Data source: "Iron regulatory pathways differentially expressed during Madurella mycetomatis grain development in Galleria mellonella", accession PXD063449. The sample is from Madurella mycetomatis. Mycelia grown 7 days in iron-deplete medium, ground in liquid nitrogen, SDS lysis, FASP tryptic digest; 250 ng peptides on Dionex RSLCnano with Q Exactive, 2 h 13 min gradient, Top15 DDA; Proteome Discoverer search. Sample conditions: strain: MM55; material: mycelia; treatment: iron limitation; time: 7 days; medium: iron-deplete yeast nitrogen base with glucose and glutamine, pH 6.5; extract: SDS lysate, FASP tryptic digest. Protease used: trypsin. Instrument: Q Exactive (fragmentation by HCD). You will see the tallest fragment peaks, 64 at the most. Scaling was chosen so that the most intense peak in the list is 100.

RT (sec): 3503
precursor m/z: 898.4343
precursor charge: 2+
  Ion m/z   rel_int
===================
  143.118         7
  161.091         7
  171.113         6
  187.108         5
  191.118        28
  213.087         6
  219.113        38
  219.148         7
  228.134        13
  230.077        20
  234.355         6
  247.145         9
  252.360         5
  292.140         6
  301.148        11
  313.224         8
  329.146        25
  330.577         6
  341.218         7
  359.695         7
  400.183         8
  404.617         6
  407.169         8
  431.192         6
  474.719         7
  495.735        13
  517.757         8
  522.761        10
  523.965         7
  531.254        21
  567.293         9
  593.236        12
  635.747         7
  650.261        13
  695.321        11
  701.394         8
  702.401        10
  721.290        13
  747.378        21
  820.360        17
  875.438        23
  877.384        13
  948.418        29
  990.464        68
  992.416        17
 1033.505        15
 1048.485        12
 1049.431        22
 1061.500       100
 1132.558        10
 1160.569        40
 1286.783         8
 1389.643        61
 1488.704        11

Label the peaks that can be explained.
m/z 161.091: y2 +AA
m/z 171.113: b2 +LG
m/z 228.134: b3 +G
m/z 341.218: b4 +L
m/z 747.378: b8
m/z 875.438: b10 +GA
m/z 990.464: b11 +D
m/z 495.735: b11++
m/z 1061.500: b12 +A
m/z 531.254: b12++
m/z 1160.569: b13 +V
m/z 1389.643: b16 +GGD
m/z 695.321: b16++
m/z 1488.704: b17 +V
m/z 143.118: a2
m/z 313.224: a4
m/z 1033.505: a12
m/z 191.118: int(FA-CO)
m/z 219.113: int(FA)
m/z 219.148: int(VF-CO)
m/z 230.077: int(GGD)
m/z 247.145: int(VF)
m/z 292.140: int(GPH)
m/z 329.146: int(VGGD)
m/z 407.169: int(GPHD)
m/z 593.236: int(PHDGAD)

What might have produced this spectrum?
LGGLGPHDGADAVGGDVFAA
Posterior probability: 99%

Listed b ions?
b2, b3, b4, b8, b10, b11, b12, b13, b16 and b17.

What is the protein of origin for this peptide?
Sorting and assembly machinery component 50 B (MMYC01_201870, A0A175WB66), residues 357 to 376.

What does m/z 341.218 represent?
Identity of m/z 341.218: b4 - the first 4 residues (LGGL), charge 1+.